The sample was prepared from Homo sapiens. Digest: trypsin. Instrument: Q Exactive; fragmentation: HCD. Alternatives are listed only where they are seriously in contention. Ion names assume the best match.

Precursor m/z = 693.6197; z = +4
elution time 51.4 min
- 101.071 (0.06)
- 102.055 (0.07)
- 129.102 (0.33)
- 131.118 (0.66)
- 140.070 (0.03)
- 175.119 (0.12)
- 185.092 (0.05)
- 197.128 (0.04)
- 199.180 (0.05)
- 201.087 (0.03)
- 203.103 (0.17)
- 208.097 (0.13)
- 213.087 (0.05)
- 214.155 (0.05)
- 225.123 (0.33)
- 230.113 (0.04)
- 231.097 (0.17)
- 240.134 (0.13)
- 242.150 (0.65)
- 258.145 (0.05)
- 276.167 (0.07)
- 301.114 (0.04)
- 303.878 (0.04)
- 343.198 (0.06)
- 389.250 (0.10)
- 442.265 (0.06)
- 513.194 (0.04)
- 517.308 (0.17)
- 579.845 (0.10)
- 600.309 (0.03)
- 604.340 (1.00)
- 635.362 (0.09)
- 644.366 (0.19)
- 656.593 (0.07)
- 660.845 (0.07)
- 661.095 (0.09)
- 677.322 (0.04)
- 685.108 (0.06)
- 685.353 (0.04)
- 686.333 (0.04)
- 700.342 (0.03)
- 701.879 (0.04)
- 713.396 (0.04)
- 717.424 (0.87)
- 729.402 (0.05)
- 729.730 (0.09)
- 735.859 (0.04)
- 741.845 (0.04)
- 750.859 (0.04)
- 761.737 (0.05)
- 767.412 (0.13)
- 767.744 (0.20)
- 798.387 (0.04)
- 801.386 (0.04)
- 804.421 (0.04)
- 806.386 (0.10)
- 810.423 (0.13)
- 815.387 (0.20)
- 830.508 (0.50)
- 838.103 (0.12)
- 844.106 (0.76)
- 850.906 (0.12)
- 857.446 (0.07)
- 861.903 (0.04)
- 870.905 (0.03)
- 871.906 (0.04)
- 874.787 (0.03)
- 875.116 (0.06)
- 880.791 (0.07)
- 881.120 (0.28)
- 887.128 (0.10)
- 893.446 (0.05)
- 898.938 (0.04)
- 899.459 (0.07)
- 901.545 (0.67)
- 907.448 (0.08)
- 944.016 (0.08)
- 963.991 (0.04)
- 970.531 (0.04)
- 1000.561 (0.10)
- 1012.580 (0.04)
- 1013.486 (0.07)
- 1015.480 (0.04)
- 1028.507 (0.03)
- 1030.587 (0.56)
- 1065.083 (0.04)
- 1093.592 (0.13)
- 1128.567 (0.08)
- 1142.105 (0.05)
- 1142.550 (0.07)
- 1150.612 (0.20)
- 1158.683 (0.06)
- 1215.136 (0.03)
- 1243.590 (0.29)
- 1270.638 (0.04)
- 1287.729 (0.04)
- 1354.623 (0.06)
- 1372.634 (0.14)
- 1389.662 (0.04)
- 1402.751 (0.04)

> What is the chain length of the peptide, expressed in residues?
Peptide length = 24 residues.

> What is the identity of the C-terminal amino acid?
Arginine (R)

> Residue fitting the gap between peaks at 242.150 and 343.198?
Difference 101.048, in line with threonine (T) (residue mass 101.048).

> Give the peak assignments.
175.119 y(1)+; 276.167 y(2)+; 389.250 y(3)+; 517.308 y(4)+; 604.340 y(5)+; 717.424 y(6)+; 830.508 y(7)+; 901.545 y(8)+; 1030.587 y(9)+; 1158.683 y(10)+; 579.845 y(10)++; 1287.729 y(11)+; 644.366 y(11)++; 1402.751 y(12)+; 701.879 y(12)++; 944.016 y(16)++; 1000.561 y(17)++; 1065.083 y(18)++; 1093.592 y(19)++; 729.402 y(19)+++; 1150.612 y(20)++; 767.412 y(20)+++; 1215.136 y(21)++; 810.423 y(21)+++; 844.106 y(22)+++; 242.150 b(2)+; 343.198 b(3)+; 1128.567 b(10)+; 685.353 b(12)++; 1012.580 y(9)-H2O+; 635.362 y(11)-H2O++; 1142.105 y(20)-NH3++; 225.123 b(2)-NH3+; 798.387 b(14)-H2O++; 214.155 a(2)+; 201.087 int(EA); 203.103 int(TE-CO); 213.087 int(TE-H2O); 230.113 int(QT); 231.097 int(TE); 240.134 int(EK-H2O); 258.145 int(EK); 301.114 int(ENG); 442.265 int(KEAL); 101.071 imm Q; 102.055 imm E; 729.730 y(19)+++ M+1; 767.744 y(20)+++ M+1

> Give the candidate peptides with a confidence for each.
LQTENGELSRQLDEKEALISQLTR
Estimated probability: 99%

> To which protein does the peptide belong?
Myosin-7 (MYH7, P12883), residues 1280 to 1303.

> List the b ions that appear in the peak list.
b2, b3, b10 and b12.

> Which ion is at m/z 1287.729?
The identity of the m/z 1287.729 peak is y(11)+: the last 11 residues (EKEALISQLTR), charge 1+.

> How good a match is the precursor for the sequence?
The calculated m/z comes out at 693.6188, for an error of +1.3 ppm.